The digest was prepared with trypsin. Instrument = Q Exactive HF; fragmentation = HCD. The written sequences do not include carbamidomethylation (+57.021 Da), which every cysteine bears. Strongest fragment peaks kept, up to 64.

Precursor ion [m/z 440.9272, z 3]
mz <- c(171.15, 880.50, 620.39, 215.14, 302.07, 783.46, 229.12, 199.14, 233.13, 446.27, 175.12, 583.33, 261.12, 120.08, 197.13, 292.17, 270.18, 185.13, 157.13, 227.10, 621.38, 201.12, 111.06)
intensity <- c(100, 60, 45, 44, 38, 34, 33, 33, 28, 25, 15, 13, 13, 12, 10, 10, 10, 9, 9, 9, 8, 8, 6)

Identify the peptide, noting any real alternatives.
* VVELPYGFIKR (high, 99%)

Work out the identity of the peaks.
171.15 → a2
880.50 → y7
620.39 → y5
783.46 → y6
229.12 → internal VE
199.14 → b2
233.13 → internal PY-28
175.12 → y1
261.12 → internal PY
120.08 → immonium F
201.12 → internal VE-28